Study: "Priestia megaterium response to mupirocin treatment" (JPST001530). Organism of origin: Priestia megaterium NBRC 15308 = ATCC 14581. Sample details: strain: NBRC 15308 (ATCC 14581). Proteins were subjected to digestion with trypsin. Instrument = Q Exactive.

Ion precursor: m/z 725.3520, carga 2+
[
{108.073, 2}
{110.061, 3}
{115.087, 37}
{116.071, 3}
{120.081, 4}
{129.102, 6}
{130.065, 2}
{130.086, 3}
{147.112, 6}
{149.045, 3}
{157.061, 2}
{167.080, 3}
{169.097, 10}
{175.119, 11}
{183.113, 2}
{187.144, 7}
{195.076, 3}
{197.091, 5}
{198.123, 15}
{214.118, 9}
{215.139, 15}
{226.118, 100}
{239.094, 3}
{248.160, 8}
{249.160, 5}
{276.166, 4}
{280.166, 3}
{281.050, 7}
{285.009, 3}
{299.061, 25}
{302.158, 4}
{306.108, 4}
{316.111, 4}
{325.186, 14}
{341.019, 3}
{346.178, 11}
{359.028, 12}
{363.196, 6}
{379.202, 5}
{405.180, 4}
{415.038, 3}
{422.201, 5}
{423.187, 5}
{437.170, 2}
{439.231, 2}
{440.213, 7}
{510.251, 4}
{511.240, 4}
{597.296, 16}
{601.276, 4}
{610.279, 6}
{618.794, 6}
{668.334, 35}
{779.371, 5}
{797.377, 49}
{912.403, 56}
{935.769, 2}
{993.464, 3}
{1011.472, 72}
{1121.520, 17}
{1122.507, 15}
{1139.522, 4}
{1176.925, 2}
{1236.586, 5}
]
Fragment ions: y1 +R 175.119, y2 +T 276.166, y3 +S 363.196, y5 +SF 597.296, y6 +A 668.334, y7 +E 797.377, y8 +D 912.403, y9 +V 1011.472, y10 +Q 1139.522, y11 +P 1236.586, y11++ 618.794, b2 +VN 214.118, b4 +PQ 439.231, y7-H2O 779.371, y9-H2O 993.464, y10-H2O 1121.520, y10-NH3 1122.507, y11-NH3++ 610.279, b2-NH3 197.091, b4-NH3 422.201, int. PQ-CO 198.123, int. PQ 226.118, int. DEA 316.111, int. PQV 325.186, int. SFST 423.187, int. PQVD 440.213, imm F 120.081
Assignment: VNPQVDEASFSTR, 99%
Modified residues: none
Calculated mass: 1448.6896 Da
Cleavages seen: 10 of 12
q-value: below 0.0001
Measured neutral mass: 1448.689 Da